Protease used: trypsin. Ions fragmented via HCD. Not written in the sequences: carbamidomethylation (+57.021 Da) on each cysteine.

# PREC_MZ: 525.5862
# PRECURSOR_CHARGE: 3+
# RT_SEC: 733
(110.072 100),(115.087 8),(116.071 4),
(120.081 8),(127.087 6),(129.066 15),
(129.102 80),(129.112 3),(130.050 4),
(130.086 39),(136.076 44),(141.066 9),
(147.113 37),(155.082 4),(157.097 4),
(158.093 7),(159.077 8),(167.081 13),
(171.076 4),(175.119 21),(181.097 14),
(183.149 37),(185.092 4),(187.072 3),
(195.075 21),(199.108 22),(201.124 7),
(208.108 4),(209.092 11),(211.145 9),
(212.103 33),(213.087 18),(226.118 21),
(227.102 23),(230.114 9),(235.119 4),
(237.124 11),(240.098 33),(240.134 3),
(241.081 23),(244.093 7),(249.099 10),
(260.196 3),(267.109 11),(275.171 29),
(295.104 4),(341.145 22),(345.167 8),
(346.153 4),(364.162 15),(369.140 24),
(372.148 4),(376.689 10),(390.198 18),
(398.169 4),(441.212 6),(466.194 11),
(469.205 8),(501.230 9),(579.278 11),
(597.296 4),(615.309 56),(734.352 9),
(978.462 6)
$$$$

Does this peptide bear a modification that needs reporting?
No, nothing to report.

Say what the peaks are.
147.113 -> y1+ +K, 275.171 -> y3+ +GA, 390.198 -> y4+ +D, 615.309 -> y6+ +PQ, 376.689 -> y7++ +H, 441.212 -> y8++ +E, 978.462 -> y9+ +P, 129.102 -> y1-H2O+, 130.086 -> y1-NH3+, 201.124 -> y2-NH3+, 501.230 -> y5-NH3+, 734.352 -> y7-H2O+, 240.098 -> b2-H2O+, 241.081 -> b2-NH3+, 369.140 -> b3-H2O+, 466.194 -> b4-H2O+, 579.278 -> b5-H2O+, 230.114 -> a2+, 129.066 -> int(GA), 183.149 -> int(PL-CO), 199.108 -> int(EP-CO), 209.092 -> int(EP-H2O), 211.145 -> int(PL), 226.118 -> int(PQ), 227.102 -> int(EP), 235.119 -> int(HP), 244.093 -> int(QD), 249.099 -> int(EH-H2O), 267.109 -> int(EH), 341.145 -> int(PQD), 346.153 -> int(PEH-H2O), 364.162 -> int(PEH), 372.148 -> int(QDGA), 398.169 -> int(PQDG), 469.205 -> int(PQDGA), 110.072 -> imm. H

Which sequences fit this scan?
QEEPLPEHPQDGAK
Confidence: high, 99%